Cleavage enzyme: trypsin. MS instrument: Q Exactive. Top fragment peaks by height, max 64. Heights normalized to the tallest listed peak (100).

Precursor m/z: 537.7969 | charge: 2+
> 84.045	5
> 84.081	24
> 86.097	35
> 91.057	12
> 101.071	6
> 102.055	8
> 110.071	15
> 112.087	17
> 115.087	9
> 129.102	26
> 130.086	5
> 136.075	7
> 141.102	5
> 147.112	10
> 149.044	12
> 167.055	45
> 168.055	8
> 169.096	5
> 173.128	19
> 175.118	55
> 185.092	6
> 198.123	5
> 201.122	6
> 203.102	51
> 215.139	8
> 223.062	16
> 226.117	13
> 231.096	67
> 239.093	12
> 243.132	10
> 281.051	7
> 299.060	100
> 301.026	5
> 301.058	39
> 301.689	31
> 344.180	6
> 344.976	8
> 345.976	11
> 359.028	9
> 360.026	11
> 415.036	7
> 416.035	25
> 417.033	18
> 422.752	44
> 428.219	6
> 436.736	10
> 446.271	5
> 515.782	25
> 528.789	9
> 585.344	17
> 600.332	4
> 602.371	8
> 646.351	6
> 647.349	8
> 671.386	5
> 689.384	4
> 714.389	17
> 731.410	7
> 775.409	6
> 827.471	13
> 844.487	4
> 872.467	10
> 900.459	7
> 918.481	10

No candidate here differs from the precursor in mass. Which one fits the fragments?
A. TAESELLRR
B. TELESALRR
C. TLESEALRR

Candidate B. Number of matched b and y ions: 1 for A, 7 for B and 4 for C.

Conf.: very strong, 98%
Fragment ions:
84.045: imm. E-H2O
86.097: imm. L/I
102.055: imm. E
112.087: imm. R-NH3
175.118: y1
203.102: a2
231.096: b2
301.689: y5^2
344.180: b3
422.752: y7^2
528.789: parent-H2O^2
585.344: y5-NH3
602.371: y5
714.389: y6-NH3
731.410: y6
827.471: y7-NH3